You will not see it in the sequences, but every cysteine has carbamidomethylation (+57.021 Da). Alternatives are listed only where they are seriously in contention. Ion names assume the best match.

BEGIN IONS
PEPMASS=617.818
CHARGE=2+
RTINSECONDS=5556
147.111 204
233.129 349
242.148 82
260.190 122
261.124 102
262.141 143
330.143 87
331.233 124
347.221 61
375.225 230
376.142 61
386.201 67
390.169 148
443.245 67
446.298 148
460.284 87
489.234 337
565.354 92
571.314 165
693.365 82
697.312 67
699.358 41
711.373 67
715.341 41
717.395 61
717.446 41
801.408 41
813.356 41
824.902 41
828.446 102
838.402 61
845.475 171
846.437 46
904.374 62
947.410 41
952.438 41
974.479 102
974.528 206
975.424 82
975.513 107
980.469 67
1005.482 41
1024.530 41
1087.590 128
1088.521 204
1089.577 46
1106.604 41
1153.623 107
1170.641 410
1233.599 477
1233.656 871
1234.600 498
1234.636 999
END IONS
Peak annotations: 1234.636 [parent], 233.129 [a2], 974.528 [y8], 147.111 [y1], 1088.521 [b9], 845.475 [y7], 571.314 [y5-H2O], 390.169 [b3], 1087.590 [y9], 331.233 [y3], 828.446 [y7-NH3], 261.124 [b2], 460.284 [y4], 443.245 [y4-NH3], 386.201 [int EQK], 1024.530 [b9-CH4SO]
Peptide candidates:
1) M(ox)LEQKEEALK | high
Bonds covered: 6 of 9 | Neutral mass: 1233.621 Da

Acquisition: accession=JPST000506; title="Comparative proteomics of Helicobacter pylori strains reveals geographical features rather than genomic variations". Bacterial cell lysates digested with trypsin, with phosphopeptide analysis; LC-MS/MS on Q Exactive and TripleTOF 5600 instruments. Experimental condition: organism: Helicobacter pylori. Protease: trypsin.